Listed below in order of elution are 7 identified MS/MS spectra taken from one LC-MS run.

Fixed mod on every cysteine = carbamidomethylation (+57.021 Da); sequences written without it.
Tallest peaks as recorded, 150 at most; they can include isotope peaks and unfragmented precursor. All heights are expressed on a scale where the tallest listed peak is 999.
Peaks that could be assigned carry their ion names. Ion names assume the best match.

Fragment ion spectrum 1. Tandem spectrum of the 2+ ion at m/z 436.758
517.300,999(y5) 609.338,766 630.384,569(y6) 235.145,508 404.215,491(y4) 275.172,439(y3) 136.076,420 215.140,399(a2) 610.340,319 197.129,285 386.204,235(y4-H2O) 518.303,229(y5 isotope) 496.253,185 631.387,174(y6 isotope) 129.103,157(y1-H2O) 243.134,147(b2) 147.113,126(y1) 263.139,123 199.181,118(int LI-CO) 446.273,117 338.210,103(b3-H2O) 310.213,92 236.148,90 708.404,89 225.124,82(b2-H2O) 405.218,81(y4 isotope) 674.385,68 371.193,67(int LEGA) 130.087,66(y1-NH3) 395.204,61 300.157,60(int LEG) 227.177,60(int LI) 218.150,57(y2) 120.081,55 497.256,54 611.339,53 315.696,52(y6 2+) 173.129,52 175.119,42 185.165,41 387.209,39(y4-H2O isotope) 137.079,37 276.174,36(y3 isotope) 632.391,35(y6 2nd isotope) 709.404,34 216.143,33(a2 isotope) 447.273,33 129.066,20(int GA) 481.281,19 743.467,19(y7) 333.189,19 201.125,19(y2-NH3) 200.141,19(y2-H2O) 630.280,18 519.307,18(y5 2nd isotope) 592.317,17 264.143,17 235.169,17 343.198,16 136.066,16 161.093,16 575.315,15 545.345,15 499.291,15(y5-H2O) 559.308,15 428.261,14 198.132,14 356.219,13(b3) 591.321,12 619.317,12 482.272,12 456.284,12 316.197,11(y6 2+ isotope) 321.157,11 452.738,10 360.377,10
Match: ELILEGAK (confidence 99%)

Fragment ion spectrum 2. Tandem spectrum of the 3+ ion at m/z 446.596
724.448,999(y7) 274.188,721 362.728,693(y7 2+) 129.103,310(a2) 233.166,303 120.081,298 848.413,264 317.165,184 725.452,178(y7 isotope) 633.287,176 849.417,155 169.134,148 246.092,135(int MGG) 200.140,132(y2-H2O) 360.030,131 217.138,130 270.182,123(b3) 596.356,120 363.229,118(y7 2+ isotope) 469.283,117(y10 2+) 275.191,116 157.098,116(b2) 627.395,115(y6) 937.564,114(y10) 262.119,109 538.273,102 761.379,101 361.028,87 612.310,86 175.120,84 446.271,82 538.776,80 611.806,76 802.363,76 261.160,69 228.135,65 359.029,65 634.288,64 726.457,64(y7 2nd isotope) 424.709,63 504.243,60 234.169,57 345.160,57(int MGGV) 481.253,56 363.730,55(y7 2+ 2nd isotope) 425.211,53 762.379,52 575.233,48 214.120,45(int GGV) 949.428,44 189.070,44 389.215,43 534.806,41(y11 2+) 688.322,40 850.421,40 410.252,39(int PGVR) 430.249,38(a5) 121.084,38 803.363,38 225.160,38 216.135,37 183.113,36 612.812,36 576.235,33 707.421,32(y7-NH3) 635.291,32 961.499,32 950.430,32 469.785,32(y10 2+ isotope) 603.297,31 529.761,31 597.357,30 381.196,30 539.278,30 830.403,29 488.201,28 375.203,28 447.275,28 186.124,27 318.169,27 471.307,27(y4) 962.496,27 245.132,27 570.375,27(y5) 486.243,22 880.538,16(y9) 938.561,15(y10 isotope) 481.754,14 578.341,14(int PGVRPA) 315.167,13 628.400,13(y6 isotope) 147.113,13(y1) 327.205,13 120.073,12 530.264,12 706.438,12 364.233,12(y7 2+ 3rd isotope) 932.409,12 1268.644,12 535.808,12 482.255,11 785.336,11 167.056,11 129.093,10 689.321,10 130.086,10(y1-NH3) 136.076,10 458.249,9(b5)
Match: GVLMGGVPGVRPAK (confidence 99%)
Probably mixed in: LFNLSKEDDVR (3+, m/z 445.90): y1 175.120, b2 261.160, y2 274.188, b3 375.203, y3 389.215, y4 504.243, y5 633.287, y6 761.379, y7 848.413, y8 961.499

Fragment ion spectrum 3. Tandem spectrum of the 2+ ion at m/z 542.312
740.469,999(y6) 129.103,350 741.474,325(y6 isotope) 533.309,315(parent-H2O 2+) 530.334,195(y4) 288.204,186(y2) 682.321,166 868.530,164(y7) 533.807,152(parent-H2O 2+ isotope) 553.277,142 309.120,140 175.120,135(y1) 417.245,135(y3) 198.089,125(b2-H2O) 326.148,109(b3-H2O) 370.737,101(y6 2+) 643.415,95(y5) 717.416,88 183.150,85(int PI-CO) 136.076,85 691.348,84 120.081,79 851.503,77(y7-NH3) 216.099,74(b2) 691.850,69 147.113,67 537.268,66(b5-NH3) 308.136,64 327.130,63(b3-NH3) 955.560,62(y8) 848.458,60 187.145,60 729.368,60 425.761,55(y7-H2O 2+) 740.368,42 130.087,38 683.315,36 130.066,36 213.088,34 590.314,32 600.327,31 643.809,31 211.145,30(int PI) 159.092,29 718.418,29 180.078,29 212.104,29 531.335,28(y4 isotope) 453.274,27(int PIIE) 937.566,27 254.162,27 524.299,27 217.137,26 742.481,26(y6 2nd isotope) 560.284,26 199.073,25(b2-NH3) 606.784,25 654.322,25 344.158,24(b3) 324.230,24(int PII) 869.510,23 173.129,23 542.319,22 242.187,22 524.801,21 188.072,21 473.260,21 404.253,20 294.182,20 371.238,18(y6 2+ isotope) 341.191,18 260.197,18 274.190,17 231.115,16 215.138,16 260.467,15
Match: QSQPIIELR (confidence 99%)

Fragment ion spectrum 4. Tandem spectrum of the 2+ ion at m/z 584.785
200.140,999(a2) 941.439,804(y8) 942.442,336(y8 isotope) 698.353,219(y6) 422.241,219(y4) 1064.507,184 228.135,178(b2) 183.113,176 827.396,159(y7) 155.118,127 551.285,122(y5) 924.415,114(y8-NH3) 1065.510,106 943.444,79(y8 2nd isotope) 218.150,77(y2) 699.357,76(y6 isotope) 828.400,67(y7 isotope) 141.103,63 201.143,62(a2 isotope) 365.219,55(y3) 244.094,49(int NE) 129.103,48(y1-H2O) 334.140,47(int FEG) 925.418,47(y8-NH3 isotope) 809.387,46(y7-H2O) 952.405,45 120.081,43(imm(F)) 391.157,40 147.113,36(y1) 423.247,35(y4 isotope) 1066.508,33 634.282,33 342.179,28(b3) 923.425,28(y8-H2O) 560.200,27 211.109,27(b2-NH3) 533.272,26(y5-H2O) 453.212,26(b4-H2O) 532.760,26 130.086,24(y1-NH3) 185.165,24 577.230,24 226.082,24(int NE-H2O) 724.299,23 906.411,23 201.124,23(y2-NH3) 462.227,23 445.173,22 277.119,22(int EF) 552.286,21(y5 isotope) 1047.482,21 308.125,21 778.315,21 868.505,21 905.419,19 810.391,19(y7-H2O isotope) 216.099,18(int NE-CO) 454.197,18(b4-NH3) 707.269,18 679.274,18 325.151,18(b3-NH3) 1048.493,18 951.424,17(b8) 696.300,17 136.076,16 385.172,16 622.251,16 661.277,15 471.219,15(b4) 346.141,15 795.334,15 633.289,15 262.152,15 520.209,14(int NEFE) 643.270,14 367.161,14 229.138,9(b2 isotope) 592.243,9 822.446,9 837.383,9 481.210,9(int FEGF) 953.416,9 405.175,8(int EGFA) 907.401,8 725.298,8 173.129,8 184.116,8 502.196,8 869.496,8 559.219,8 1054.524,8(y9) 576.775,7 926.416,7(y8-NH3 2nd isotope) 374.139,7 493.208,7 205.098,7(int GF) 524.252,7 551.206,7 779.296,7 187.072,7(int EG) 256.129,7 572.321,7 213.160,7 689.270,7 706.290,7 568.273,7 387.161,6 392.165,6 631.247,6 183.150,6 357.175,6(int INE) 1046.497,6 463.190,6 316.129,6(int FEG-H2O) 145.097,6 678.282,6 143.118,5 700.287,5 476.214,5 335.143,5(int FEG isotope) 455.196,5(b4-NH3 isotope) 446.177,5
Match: NINEFEGFAK (confidence 99%)

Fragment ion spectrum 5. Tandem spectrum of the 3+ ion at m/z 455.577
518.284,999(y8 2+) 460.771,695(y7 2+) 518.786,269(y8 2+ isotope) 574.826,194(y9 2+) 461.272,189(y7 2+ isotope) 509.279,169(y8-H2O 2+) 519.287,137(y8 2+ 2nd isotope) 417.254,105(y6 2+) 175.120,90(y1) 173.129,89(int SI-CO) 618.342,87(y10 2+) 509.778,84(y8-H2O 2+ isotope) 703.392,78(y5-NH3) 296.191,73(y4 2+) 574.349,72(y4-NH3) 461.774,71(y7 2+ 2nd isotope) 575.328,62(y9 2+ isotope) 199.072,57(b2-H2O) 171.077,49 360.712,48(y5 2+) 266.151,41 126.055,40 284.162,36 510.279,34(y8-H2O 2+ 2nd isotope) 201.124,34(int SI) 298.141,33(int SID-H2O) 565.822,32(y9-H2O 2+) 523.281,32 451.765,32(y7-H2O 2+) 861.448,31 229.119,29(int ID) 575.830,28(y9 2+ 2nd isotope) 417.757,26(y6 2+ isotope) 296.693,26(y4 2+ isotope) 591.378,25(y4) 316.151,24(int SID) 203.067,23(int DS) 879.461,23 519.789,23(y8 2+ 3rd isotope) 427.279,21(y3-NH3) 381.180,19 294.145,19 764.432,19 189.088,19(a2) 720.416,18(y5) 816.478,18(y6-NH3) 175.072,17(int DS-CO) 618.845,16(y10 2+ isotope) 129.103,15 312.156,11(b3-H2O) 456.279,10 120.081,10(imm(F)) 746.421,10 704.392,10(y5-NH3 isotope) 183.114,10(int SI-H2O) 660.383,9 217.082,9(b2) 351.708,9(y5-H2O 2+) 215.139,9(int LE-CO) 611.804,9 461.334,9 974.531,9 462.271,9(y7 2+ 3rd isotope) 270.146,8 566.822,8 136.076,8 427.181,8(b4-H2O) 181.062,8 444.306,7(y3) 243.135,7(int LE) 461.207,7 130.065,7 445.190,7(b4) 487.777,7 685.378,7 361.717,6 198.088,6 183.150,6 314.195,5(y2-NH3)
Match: ESIDSLEFLRR (confidence 99%)

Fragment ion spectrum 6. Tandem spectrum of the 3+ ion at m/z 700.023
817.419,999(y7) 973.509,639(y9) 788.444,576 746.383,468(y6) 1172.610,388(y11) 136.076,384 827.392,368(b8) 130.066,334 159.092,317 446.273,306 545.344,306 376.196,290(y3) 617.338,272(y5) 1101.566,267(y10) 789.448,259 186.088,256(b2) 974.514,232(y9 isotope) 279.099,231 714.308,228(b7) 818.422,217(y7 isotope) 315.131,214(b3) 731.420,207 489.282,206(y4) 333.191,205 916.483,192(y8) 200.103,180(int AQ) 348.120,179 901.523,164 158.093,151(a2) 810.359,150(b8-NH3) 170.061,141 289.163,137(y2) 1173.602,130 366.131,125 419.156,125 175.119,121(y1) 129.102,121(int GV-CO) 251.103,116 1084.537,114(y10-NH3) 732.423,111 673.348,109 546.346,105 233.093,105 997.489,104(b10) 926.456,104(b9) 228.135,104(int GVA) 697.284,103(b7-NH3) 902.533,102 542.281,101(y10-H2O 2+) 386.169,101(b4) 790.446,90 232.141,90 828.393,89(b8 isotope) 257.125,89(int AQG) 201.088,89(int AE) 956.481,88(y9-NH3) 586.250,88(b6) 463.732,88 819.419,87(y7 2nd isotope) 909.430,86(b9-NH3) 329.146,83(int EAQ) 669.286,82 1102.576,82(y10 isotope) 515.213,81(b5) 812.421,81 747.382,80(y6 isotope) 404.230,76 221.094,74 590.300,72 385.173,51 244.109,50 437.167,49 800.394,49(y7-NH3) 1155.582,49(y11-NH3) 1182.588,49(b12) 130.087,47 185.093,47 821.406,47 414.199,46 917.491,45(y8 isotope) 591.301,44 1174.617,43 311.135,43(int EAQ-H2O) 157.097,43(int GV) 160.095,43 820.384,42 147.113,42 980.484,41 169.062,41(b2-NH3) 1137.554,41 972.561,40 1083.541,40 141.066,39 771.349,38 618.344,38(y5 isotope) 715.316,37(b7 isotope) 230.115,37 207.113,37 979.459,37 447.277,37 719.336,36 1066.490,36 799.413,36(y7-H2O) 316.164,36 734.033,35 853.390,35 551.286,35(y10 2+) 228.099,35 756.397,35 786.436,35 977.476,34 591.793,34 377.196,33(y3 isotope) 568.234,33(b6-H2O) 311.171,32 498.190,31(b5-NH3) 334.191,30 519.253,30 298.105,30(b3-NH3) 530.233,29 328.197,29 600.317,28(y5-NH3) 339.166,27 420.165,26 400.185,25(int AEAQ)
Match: NAEAEAQLVAQGVAEQLSNR (confidence 99%)

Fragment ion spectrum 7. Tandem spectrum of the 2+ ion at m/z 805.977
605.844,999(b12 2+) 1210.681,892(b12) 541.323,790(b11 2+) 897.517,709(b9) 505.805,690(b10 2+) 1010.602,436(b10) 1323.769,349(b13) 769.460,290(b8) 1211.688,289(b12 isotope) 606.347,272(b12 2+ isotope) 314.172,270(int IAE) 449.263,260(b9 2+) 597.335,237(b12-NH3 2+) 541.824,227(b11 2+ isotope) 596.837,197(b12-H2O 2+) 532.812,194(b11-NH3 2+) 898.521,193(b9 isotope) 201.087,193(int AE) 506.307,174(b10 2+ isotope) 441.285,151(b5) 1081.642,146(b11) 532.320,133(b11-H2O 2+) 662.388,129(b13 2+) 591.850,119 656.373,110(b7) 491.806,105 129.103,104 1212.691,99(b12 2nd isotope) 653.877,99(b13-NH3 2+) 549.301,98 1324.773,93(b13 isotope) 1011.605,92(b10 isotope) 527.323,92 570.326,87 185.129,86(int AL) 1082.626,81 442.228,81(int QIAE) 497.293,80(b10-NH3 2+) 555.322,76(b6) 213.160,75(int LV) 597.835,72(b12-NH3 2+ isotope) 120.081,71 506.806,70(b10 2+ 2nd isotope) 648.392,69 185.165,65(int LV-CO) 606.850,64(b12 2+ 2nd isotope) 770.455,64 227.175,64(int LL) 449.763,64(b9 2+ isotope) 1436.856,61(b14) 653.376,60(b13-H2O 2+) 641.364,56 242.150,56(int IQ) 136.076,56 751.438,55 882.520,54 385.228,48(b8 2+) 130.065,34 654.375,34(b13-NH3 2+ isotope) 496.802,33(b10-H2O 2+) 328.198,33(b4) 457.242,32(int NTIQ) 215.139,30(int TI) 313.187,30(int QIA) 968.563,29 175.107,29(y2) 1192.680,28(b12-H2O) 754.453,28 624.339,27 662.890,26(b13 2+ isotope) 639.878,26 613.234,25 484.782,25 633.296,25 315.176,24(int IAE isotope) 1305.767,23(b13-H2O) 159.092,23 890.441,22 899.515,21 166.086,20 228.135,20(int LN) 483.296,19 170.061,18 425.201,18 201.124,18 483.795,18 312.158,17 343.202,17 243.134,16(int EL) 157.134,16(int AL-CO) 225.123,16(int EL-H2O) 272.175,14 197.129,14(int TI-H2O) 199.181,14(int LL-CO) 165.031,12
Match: KGAALNTIQIAELLVG (confidence 99%)

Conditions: enzyme=trypsin. For these measurements the instrument was Q Exactive and fragmentation was done by HCD.